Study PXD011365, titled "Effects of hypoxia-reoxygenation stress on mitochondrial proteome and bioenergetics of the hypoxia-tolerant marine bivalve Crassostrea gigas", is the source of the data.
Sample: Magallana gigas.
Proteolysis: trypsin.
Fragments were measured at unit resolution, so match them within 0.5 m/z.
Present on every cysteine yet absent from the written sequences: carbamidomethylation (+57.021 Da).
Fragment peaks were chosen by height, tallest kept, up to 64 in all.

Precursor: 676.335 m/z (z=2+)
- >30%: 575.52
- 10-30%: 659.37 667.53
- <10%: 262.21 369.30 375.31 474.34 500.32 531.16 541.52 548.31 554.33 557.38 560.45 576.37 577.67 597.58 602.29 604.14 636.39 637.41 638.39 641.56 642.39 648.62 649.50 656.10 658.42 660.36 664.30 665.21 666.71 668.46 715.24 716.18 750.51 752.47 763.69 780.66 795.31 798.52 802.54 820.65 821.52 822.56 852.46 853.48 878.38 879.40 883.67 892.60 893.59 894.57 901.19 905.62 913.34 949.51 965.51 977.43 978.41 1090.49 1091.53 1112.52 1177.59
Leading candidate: SDPCAALYVLSR - 99%
Modified residues: only the fixed ones
Formula: C58H94N16O19S
Backbone bonds with an ion: 9 of 11
Observed mass: 1350.655 Da
Annotation:
y_2: 262.21
y_3: 375.31
y_4: 474.34
y_5: 637.41
y_6: 750.51
y_7: 821.52
y_8: 892.60
y_10^2: 575.52
b_5: 531.16
b_6: 602.29
b_7: 715.24
b_8: 878.38
b_9: 977.43
b_10: 1090.49
b_11: 1177.59
a_9: 949.51
p-18^2: 667.53
y_5 13C: 638.39
b_7 13C: 716.18
y_7 13C: 822.56
b_8 13C: 879.40
b_9 13C: 978.41
b_10 13C: 1091.53